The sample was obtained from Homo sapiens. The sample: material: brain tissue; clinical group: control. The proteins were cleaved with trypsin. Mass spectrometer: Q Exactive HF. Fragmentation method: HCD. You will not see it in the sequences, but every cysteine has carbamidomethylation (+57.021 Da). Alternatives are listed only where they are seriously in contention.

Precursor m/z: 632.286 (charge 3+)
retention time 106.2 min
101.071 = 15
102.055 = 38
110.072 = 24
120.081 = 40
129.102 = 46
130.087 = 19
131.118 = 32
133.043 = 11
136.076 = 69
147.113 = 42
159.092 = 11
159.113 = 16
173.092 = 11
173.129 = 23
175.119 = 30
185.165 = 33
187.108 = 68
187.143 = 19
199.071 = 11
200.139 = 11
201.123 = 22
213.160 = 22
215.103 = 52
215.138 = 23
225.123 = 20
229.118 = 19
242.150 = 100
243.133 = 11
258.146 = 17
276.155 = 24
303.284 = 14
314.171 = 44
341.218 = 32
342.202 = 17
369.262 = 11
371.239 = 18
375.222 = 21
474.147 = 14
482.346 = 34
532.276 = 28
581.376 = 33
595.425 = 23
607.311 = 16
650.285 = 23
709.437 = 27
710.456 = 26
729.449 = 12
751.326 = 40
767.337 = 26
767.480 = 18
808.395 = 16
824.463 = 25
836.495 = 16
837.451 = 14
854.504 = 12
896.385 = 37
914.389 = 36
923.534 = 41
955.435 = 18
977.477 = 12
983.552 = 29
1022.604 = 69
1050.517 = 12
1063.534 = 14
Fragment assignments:
y1: 147.113
y2: 276.155
y3: 375.222
y5: 607.311
y6: 767.337
y7: 896.385
b2: 215.103
b3: 314.171
y1-H2O: 129.102
y1-NH3: 130.087
y2-H2O: 258.146
a2: 187.108
QDDD internal: 474.147
immonium Q: 101.071
immonium E: 102.055
immonium C(cam): 133.043
Best match: DVVIQDDDVECTMVEK [near certain, 99%]
Modifications: only the fixed ones | Theoretical neutral mass: 1893.8336 Da | Cleavages seen: 8 of 15 | Observed mass: 1893.836 Da
Apparently also in the isolation window: LQVVDQPLPVR [z=2] - y1 175.119, b2 242.150, b3 341.218, y3 371.239, y5 581.376, y6 709.437, y7 824.463, y8 923.534, y9 1022.604